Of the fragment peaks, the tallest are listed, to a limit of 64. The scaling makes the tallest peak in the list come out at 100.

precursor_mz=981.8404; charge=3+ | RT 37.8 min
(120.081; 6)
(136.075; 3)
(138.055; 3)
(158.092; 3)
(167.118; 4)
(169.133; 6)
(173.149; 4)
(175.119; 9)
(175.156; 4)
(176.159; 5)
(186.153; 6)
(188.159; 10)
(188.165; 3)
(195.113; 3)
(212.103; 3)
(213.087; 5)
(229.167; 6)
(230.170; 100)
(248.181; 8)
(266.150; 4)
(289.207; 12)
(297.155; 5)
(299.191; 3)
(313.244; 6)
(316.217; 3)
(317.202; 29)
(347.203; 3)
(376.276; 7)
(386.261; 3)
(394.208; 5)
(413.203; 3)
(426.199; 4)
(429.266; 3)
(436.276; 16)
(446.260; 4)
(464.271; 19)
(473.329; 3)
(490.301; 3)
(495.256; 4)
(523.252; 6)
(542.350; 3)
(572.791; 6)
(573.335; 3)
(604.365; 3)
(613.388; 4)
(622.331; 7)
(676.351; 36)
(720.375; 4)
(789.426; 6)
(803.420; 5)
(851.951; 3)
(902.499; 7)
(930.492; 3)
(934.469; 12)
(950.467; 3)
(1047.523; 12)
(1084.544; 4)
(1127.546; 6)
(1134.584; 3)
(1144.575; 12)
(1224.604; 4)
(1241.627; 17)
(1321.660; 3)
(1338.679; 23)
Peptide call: [TMT6plex]-SFPDPVTDC[Carbamidomethyl]K[TMT6plex]PPPPAQEFQTAR
Certainty: 0.99
Modifications: a TMT 6/10/11-plex tag on the N-terminus, carbamidomethylation on C9 and a TMT 6/10/11-plex tag on K10
Calculated monoisotopic mass: 2942.5002 Da
Matched intensity: 73%
Bond coverage: 11 of 21
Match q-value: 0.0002
Order not shown by the fragments: P3-D4, P5-K10, A15-E17, F18-Q19, T20-A21
Peak labels: 175.119 -> y1 +R, 347.203 -> y3 +TA, 622.331 -> y5 +FQ, 950.467 -> y8 +AQE, 1047.523 -> y9 +P, 1144.575 -> y10 +P, 572.791 -> y10^2, 1241.627 -> y11 +P, 1338.679 -> y12 +P, 1134.584 -> y18^2, 317.202 -> b1 +[TMT6plex]-S, 464.271 -> b2 +F, 676.351 -> b4 +PD, 803.420 -> b10^2, 851.951 -> b11^2 +P, 158.092 -> y1-NH3, 1127.546 -> y10-NH3, 1224.604 -> y11-NH3, 1321.660 -> y12-NH3, 446.260 -> b2-H2O, 289.207 -> a1, 436.276 -> a2, 167.118 -> internal-PP-CO, 195.113 -> internal-PP, 213.087 -> internal-PD, 266.150 -> internal-PPA, 297.155 -> internal-PAQ, 394.208 -> internal-PPAQ, 413.203 -> internal-DPVT, 426.199 -> internal-PAQE, 523.252 -> internal-PPAQE, 930.492 -> internal-PVTDC[Carbamidomethyl]K[TMT6plex], 120.081 -> imm F, 230.170 -> tag ion

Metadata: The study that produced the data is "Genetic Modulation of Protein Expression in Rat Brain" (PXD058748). Organism of origin: Rattus norvegicus. Recorded for this sample: material: whole brain. Protease used: trypsin. MS instrument: Orbitrap Fusion | fragmentation: HCD.